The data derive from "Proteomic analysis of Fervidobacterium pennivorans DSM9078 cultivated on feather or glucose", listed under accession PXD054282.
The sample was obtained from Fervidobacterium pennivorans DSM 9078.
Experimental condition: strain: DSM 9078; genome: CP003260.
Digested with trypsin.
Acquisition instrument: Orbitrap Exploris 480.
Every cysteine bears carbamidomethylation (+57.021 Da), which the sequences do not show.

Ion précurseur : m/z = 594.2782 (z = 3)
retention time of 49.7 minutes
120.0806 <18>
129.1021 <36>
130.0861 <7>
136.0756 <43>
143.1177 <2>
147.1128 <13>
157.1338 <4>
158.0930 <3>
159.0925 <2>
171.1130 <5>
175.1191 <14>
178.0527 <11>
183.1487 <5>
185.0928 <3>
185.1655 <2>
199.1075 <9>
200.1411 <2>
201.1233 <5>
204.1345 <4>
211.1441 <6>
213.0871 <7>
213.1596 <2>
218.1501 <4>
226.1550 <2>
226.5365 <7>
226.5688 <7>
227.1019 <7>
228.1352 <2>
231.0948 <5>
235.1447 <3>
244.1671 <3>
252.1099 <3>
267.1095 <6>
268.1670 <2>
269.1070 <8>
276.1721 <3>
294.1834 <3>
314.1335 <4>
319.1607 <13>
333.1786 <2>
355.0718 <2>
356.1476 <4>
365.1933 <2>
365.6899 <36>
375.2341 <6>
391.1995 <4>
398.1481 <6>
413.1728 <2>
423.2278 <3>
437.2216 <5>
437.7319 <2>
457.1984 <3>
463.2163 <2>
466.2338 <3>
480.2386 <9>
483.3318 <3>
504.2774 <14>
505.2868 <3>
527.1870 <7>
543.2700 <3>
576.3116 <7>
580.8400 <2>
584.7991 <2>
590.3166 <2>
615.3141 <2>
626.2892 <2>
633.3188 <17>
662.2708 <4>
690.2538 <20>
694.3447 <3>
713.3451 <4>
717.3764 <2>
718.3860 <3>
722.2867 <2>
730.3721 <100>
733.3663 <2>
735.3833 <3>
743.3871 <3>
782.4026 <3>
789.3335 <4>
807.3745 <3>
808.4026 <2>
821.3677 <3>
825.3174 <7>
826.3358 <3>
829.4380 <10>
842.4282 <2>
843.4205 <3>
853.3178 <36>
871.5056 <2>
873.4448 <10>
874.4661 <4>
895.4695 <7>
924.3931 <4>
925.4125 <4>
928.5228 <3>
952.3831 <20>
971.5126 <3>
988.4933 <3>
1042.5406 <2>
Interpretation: MHEEYYVVPEETVR
Match confidence: 99%
Bond coverage: 11 of 13 | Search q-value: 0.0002 | Organism: Fervidobacterium pennivorans | Measured neutral mass: 1779.813 Da
Ions assigned:
m/z 175.12: y1
m/z 375.23: y3
m/z 504.28: y4
m/z 633.32: y5
m/z 730.37: y6
m/z 365.69: y6^2
m/z 829.44: y7
m/z 269.11: b2
m/z 398.15: b3
m/z 527.19: b4
m/z 690.25: b5
m/z 853.32: b6
m/z 952.38: b7
m/z 158.09: y1-17
m/z 615.31: y5-18
m/z 713.35: y6-17
m/z 825.32: a6
m/z 924.39: a7
m/z 199.11: int(PE-28)
m/z 201.12: int(TV)
m/z 227.10: int(PE)
m/z 267.11: int(HE)
m/z 356.15: int(PEE)
m/z 136.08: Imm-Y